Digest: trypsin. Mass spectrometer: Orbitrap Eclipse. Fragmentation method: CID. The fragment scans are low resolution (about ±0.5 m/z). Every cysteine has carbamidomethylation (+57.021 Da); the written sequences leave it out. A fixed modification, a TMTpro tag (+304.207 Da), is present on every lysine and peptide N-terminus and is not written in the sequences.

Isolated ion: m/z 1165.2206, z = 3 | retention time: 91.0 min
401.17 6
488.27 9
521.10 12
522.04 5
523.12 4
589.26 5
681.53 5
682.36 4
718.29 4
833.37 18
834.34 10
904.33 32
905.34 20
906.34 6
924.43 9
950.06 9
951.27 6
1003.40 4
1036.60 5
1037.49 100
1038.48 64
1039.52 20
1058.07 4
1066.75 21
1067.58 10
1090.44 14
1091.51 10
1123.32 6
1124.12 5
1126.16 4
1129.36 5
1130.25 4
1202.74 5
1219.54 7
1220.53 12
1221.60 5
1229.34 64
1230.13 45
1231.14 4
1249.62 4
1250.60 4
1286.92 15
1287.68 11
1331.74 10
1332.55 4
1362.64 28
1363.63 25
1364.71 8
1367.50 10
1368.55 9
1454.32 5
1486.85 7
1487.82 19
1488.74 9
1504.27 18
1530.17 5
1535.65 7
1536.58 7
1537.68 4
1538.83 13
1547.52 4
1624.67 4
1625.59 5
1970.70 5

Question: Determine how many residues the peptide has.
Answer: It has 29 residues.

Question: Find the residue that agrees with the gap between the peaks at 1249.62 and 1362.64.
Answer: The gap comes to 113.02. The residue that fits is leucine or isoleucine (L/I), residue mass 113.08.

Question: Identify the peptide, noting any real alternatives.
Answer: FASAENIPDLPYDYSSSLESVADETSPER, probability 0.99

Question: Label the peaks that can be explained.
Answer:
b7 1037.49
b7 isotope 1038.48
y22^2+ 1229.34
y8 904.33
b10 1362.64
b10 isotope 1363.63
y19^2+ 1066.75
y8 isotope 905.34
y7 833.37
y10 1090.44
y22-NH3^2+ or y22-H2O^2+ 1220.53
y7 isotope 834.34
y10 isotope 1091.51
b6 924.43
y4 488.27
y11 1219.54
y3 401.17
y5 589.26
b19^2+ 1202.74
y9 1003.40
y6 718.29
b9 1249.62